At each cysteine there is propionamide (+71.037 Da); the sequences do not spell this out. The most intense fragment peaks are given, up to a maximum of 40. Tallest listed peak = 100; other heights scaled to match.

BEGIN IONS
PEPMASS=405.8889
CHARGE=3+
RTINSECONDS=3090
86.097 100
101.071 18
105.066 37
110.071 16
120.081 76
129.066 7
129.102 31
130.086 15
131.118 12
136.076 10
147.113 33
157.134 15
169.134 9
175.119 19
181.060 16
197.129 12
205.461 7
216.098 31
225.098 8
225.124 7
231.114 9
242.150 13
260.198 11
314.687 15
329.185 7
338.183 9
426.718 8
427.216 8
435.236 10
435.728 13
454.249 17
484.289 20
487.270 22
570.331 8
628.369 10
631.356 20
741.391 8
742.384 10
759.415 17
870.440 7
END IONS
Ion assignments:
mz,ion
147.113,y_1+
260.198,y_2+
484.289,y_4+
631.356,y_5+
759.415,y_6+
216.098,b_2+
329.185,b_3+
129.102,y_1-H2O+
130.086,y_1-NH3+
742.384,y_6-NH3+
870.440,y_7-NH3+
435.236,y_7-H2O++
435.728,y_7-NH3++
225.098,int SH
242.150,int QL
338.183,int SHI
86.097,imm(L/I)
101.071,imm(Q)
110.071,imm(H)
120.081,imm(F)
Ranking:
1. SQLQQFSHIK	0.99
Mods: none; Precursor mass error: +3.4 ppm; Matched intensity: 64%; Backbone bonds with an ion: 7 of 9; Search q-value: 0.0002; Source protein: Zinc finger CCCH domain-containing protein 4 (ZC3H4, Q9UPT8); Stretches of unproven order: S1-Q2, S7-H8

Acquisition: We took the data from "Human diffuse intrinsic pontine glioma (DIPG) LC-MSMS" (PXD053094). Source species: Homo sapiens. The sample: material: anti-Flag immunoprecipitate from whole-cell lysate; extract: Flag affinity pull-down, SDS-PAGE gel bands. Proteolysis: trypsin. Acquired on Q Exactive HF with HCD.